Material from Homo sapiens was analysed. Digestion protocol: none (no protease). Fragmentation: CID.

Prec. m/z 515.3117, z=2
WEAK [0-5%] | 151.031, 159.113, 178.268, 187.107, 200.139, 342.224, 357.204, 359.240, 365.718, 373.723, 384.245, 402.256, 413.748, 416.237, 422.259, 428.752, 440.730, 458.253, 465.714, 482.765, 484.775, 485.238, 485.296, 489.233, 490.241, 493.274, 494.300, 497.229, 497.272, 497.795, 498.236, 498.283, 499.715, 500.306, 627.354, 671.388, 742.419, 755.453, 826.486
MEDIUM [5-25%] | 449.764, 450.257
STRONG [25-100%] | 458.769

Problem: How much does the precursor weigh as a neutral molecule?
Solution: 1028.609 Da, calculated as (m/z − 1.00728) × 2.

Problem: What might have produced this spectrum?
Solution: SVAKERARL - 98%

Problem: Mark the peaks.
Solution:
359.240 → y3
422.259 → y7++
187.107 → b2
671.388 → b6
742.419 → b7
449.764 → b8++
627.354 → y5-NH3
755.453 → y6-NH3
826.486 → y7-NH3
413.748 → y7-NH3++
497.272 → b5-H2O
159.113 → a2

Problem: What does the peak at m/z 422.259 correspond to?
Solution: m/z: 422.259 | Ion: y7++ | Description: the last 7 residues (AKERARL), charge 2+